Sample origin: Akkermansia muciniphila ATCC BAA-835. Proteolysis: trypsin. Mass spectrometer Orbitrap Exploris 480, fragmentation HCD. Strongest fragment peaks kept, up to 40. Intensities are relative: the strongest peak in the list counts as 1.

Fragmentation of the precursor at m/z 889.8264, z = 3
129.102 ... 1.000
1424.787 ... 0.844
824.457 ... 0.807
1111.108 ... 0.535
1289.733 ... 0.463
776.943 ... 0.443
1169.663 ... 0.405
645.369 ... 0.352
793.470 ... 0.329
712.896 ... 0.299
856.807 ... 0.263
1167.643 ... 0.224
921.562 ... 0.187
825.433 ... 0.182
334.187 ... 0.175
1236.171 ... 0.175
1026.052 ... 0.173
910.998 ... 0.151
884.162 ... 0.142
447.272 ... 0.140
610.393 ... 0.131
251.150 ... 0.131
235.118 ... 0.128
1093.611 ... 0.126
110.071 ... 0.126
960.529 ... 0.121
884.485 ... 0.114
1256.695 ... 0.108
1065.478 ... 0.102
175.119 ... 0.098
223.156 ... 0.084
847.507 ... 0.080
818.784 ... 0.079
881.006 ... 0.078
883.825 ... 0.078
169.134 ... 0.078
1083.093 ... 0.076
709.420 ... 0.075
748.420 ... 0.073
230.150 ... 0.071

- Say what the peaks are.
  110.071 = H immonium; 169.134 = a2; 175.119 = y1; 223.156 = HL-CO internal; 230.150 = TK internal; 235.118 = PH internal; 251.150 = HL internal; 334.187 = b3; 447.272 = b4; 645.369 = y12^2; 709.420 = y13^2; 748.420 = b7; 793.470 = y7; 824.457 = y23^3; 856.807 = y24^3; 883.825 = parent-H2O^3; 884.162 = parent-NH3^3; 910.998 = y17^2; 921.562 = y8; 960.529 = y18^2; 1026.052 = y19^2; 1093.611 = y10; 1111.108 = y21^2; 1167.643 = y22^2; 1236.171 = y23^2; 1289.733 = y12

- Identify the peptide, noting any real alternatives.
  VPHLGLMVGNMTKPVGDKPALLSHR [confident]